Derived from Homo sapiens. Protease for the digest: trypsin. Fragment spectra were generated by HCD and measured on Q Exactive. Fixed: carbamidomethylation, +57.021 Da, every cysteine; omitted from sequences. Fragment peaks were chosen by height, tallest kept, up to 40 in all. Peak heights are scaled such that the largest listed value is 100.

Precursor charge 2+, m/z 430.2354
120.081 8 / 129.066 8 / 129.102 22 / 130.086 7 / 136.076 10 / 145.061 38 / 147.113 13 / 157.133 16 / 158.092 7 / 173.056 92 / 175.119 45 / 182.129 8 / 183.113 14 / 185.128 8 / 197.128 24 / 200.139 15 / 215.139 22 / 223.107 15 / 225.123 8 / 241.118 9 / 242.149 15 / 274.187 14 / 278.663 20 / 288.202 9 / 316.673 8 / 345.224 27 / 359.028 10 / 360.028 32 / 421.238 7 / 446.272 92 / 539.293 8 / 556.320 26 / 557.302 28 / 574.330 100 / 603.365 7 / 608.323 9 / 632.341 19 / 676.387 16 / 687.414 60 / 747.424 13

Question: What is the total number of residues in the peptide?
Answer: 7 residues.

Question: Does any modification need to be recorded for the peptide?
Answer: Yes; carbamylation on the N-terminus.

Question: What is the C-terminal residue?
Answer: It is arginine (R).

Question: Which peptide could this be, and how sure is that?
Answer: (carb)-EISAQIR
Confidence: probable, 90%
Alternative assignments: -

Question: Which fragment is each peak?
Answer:
m/z 175.12: y1
m/z 288.20: y2
m/z 574.33: y5
m/z 687.41: y6
m/z 173.06: b1
m/z 158.09: y1-NH3
m/z 556.32: y5-H2O
m/z 557.30: y5-NH3
m/z 278.66: y5-H2O^2+
m/z 145.06: a1
m/z 242.15: int. QI

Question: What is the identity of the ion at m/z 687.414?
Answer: The peak at m/z 687.414 is the ion y6, which here means the last 6 residues (ISAQIR), charge 1+.

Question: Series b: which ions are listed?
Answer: b1.